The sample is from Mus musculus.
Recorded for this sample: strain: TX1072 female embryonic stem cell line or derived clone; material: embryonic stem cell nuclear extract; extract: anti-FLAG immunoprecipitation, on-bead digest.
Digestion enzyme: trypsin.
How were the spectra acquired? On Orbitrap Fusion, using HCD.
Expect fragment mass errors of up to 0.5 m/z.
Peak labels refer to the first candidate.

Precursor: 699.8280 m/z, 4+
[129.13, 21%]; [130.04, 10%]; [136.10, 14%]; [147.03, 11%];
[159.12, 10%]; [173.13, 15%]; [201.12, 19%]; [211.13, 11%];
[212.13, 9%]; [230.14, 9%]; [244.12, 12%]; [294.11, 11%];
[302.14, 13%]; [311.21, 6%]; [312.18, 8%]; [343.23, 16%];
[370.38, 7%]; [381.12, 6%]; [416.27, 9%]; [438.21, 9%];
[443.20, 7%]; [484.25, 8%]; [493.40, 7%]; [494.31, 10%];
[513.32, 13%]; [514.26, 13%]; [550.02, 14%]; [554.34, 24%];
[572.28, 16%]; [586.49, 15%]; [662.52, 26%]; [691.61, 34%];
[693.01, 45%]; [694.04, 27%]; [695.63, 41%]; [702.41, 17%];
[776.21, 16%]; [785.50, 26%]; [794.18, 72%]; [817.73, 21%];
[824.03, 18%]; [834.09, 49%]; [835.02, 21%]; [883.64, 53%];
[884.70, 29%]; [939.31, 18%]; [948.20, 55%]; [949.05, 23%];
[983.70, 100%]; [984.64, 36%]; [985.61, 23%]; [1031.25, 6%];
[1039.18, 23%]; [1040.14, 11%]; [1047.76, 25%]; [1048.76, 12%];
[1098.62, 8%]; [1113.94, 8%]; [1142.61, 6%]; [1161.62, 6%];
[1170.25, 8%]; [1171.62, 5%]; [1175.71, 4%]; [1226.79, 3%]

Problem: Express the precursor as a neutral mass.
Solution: First m/z − 1.00728, then × 4: 2795.283 Da.

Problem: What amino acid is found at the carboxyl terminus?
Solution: K (lysine).

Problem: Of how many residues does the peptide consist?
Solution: Number of residues: 23.

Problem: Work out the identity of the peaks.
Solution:
y1 +K: 147.03
y3 +YQ: 438.21
y7: 939.31
y12 2+: 776.21
y13 2+ +D: 834.09
y14 2+ +V: 883.64
y15 2+ +E: 948.20
y16 2+ +A: 983.70
y17 2+ +Q: 1047.76
y19 2+ +NM: 1170.25
b2 +QT: 230.14
b5 +VEN: 572.28
b9: 1031.25
b3-H2O: 311.21
Y immonium: 136.10
W immonium: 159.12

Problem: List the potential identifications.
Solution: QTVENMQAEVDEQRAKDEAWYQK 0.99

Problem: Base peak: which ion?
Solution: The ion observed at m/z 983.70 is y16 2+. It represents the last 16 residues (AEVDEQRAKDEAWYQK), charge 2+.

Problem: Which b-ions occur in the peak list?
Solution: b2, b5 and b9.